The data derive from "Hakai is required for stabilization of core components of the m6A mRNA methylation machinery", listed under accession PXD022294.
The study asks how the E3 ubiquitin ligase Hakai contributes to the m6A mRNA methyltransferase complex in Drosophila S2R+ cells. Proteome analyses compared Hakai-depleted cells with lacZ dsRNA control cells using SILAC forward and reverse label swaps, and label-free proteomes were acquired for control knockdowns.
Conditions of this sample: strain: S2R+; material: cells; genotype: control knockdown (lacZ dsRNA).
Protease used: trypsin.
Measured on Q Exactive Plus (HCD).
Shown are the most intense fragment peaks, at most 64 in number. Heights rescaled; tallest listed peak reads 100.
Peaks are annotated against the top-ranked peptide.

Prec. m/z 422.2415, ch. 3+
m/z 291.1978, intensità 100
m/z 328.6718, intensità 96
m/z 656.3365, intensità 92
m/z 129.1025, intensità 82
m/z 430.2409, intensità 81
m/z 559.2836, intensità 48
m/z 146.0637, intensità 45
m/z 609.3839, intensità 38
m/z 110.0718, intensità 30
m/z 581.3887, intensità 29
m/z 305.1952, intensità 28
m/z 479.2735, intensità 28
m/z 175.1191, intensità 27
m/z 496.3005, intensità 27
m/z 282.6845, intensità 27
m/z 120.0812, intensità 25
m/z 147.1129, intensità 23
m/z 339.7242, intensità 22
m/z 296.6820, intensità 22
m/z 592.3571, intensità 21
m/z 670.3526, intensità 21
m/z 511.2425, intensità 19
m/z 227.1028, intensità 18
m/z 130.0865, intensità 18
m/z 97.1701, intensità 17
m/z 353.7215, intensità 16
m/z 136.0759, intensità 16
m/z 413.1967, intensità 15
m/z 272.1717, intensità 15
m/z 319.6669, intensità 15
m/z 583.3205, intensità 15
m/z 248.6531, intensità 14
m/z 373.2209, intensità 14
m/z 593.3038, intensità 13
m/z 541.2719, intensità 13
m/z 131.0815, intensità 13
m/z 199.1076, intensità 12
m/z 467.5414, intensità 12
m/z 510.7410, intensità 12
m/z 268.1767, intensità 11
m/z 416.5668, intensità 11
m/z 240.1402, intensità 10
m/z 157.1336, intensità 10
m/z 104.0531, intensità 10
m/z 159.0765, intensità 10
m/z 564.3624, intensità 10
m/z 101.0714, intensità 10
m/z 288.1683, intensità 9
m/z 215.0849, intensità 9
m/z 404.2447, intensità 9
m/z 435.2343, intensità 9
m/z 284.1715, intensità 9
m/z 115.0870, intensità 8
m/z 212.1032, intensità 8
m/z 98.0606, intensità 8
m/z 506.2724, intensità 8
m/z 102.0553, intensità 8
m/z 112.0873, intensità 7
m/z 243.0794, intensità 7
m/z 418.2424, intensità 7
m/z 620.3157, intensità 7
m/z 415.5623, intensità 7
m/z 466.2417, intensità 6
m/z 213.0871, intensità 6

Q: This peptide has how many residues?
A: 11 residues long.

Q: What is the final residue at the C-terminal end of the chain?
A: R (arginine).

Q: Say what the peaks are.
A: 175.1191 = y1, 373.2209 = y3, 430.2409 = y4, 559.2836 = y5, 656.3365 = y6, 328.6718 = y6^2, 496.3005 = b4, 248.6531 = b4^2, 609.3839 = b5, 305.1952 = b5^2, 353.7215 = b6^2, 418.2424 = b7^2, 541.2719 = y5-H2O, 319.6669 = y6-H2O^2, 268.1767 = b2-NH3, 479.2735 = b4-NH3, 240.1402 = b4-NH3^2, 592.3571 = b5-NH3, 296.6820 = b5-NH3^2, 581.3887 = a5, 416.5668 = prec-NH3^3, 199.1076 = internal PT, 212.1032 = internal PN, 227.1028 = internal PE, 102.0553 = imm. E, 112.0873 = imm. R-NH3

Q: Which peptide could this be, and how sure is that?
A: KRPNLPEGPTR
Match probability: 0.99

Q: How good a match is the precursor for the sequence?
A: The expected m/z is 422.2422, making the error -1.7 ppm.

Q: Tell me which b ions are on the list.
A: b4, b5, b6 and b7.

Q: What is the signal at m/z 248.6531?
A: m/z 248.6531 is due to b4^2, that is, the first 4 residues (KRPN), charge 2+.